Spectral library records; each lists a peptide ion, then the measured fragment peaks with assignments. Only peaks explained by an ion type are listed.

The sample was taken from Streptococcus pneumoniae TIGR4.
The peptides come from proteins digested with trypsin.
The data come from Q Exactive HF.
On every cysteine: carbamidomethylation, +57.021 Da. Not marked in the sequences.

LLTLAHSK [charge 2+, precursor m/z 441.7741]
86.097	100	imm. L/I
110.072	11	imm. H
129.102	9	y1-H2O
130.087	4	y1-NH3
147.113	5	y1
187.144	8	int LT-CO
199.181	48	a2
209.104	9	int AH
215.139	5	int LT
225.098	4	int HS
227.174	12	b2
234.145	9	y2
296.135	4	int AHS
353.191	6	y3-H2O
371.202	10	y3
423.234	4	int TLAH
424.233	4	y4-H2O
555.328	4	y5
638.357	3	y6-H2O
656.366	10	y6
ID confidence: near certain

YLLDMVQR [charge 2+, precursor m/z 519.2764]
72.081	28	imm. V
86.096	95	imm. L/I
104.053	7	imm. M
112.087	9	imm. R-NH3
136.076	91	imm. Y
157.107	5	y1-H2O
158.092	13	y1-NH3
175.119	100	y1
249.160	65	a2
277.155	16	b2
286.151	9	y2-NH3
303.176	5	y2
533.287	28	y4
648.320	16	y5
761.397	25	y6
ID confidence: near certain

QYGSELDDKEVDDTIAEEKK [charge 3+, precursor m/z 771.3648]
199.072	39	int SE-H2O
201.087	15	int AE
217.081	18	int SE
244.127	19	int DK
257.195	13	y2-H2O
258.143	16	y4-H2O 2+
264.134	68	a2
274.115	37	b2-H2O
292.131	11	b2
373.169	14	int DKE
386.239	27	y3-H2O
404.250	37	y3
419.154	21	b4-NH3
488.200	12	int DDKE
515.277	14	y4-H2O
533.292	28	y4
547.216	29	b5-H2O
548.209	23	b5-NH3
574.250	17	b10-H2O 2+
604.330	100	y5
660.292	19	b6-H2O
717.420	38	y6
765.357	14	precursor-H2O 3+
765.675	12	precursor-NH3 3+
775.323	41	b7-H2O
818.459	46	y7
890.355	42	b8-H2O
933.496	44	y8
1010.976	18	y18 2+
1048.515	69	y9
1147.589	57	y10
1247.530	12	b11-NH3
1258.595	15	y11-H2O
1276.620	39	y11
ID confidence: near certain